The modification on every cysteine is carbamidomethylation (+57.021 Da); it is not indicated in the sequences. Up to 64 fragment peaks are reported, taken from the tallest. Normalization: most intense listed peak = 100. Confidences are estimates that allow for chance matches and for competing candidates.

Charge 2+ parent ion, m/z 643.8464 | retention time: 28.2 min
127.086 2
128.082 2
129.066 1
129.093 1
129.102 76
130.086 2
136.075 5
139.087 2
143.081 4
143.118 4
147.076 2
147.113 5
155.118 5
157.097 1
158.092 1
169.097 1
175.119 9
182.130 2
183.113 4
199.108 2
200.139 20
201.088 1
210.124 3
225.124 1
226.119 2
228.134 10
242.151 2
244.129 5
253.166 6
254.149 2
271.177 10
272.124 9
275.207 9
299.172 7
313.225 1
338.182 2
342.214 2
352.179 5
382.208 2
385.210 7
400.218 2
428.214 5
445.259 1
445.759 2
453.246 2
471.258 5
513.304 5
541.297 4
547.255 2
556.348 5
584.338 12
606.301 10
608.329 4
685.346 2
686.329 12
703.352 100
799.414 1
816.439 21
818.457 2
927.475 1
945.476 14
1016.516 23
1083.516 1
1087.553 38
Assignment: AKAAELPPGNYR, probability 0.99
PTMs: none
Calculated monoisotopic mass: 1285.6779 Da
Explained intensity: 66%
Cleavages seen: 9 of 11
Termini: one end was not made by the enzyme
Order not shown by the fragments: P8-N10
Interpreted peaks:
703.35 y6
1087.55 y10
1016.52 y9
816.44 y7
200.14 b2
945.48 y8
584.34 b6
686.33 y6-NH3
271.18 b3
606.30 y5
272.12 int(AAE)
175.12 y1
385.21 int(AAEL)
253.17 b3-H2O
556.35 a6
352.18 y6++
471.26 b5
136.08 imm(Y)
183.11 b2-NH3
143.08 int(AA)
608.33 y11++
342.21 b4
338.18 y2
254.15 b3-NH3
182.13 b2-H2O
453.25 b5-H2O
400.22 int(KAAE)
158.09 y1-NH3
201.09 int(AE)
799.41 y7-NH3
927.48 y8-H2O

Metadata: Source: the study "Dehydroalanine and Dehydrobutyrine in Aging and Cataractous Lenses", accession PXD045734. The sample comes from Homo sapiens. The sample: material: lens fiber cells; extract: urea-insoluble fraction; lens region: cortex. Peptides were produced with trypsin as the protease. Data were collected with HCD fragmentation on Q Exactive.